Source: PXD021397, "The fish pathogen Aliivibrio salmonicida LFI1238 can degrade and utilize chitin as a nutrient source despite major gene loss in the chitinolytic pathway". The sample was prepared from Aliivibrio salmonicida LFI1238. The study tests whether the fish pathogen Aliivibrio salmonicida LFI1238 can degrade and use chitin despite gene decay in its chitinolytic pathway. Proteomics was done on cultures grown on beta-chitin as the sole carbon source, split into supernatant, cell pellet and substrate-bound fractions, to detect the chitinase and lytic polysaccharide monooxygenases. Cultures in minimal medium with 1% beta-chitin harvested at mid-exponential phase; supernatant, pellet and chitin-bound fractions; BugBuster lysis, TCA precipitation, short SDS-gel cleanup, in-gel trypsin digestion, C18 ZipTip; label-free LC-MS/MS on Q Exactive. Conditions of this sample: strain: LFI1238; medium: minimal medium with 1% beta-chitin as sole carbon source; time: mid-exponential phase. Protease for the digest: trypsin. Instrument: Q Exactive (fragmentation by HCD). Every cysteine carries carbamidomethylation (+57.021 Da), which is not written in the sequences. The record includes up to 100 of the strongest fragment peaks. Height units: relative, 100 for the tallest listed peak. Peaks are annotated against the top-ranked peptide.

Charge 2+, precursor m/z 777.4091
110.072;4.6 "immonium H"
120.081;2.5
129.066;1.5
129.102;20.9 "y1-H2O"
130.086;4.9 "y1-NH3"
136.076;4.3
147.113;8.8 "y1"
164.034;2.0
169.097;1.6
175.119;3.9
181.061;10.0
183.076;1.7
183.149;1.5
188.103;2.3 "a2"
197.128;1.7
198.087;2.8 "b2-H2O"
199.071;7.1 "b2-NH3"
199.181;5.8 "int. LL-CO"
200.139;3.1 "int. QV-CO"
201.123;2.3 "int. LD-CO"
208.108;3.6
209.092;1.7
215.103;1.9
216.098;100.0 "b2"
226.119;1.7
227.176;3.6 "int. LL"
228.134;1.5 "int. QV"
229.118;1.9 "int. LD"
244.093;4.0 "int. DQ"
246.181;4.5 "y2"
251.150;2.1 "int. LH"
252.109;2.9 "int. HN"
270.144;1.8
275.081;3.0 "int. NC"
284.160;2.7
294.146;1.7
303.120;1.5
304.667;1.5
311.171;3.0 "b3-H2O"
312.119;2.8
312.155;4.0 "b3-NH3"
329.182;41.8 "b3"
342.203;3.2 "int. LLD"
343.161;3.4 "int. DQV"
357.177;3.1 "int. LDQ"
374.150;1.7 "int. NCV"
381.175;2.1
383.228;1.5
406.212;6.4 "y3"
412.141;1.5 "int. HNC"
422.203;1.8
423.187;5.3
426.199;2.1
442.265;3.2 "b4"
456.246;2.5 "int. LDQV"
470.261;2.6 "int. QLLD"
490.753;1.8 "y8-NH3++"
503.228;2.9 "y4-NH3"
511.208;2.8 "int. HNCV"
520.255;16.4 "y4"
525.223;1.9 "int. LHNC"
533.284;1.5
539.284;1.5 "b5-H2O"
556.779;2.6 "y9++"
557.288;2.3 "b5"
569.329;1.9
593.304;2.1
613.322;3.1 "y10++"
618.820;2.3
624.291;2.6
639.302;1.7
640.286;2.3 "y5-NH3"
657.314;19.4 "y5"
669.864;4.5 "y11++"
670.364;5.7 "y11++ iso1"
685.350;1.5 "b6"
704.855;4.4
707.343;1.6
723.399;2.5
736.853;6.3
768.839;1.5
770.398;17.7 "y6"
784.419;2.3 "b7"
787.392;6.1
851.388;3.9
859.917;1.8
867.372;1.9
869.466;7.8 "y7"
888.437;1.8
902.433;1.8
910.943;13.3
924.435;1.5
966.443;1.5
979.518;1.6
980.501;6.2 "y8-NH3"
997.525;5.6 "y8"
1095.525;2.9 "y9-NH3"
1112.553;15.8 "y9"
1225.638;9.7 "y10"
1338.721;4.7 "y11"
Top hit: SQLLDQVLHNCVK
Est. probability: 0.99
Modified residues: only the fixed ones
Formula: C66H112N20O21S
Monoisotopic mass: 1552.8032 Da
Precursor mass error: +0.3 ppm
Intensity explained: 76%
Bonds covered: 11 of 12
Protein: DUF3069 domain-containing protein (VSAL_II0586, B6ERK7)
Location: 108-120
Protein's organism: Aliivibrio salmonicida
Neutral mass: 1552.804 Da